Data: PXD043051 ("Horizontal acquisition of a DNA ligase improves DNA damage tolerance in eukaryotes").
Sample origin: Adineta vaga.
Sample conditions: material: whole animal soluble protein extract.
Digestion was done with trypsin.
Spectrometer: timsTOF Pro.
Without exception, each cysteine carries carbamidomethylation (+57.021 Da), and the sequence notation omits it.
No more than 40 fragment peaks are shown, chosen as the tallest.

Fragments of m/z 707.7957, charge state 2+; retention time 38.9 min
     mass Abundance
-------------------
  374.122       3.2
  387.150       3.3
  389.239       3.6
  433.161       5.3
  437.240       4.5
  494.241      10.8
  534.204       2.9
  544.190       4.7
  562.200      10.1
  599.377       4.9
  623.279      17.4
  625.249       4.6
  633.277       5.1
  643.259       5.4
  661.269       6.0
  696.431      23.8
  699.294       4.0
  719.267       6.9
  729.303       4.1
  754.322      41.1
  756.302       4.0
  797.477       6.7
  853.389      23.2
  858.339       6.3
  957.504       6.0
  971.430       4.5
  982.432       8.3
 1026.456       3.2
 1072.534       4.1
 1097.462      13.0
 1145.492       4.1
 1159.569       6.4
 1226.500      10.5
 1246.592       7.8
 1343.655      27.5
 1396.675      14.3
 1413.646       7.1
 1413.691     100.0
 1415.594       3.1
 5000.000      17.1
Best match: STEDEVMEM(+15.99)ATR
Probability: 99%
Modifications: oxidation on M9; Molecular formula: C54H91N15O25S2; Precursor mass error: +1.2 ppm; Bond coverage: 7 of 11; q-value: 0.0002
Annotated peaks: EDE internal 374.122, b4 433.161, y4 494.241, a5 534.204, b5-H2O 544.190, b5 562.200, y5 623.279, a6 633.277, b6-H2O 643.259, b6 661.269, y6 754.322, y7 853.389, y8 982.432, y9 1097.462, y10 1226.500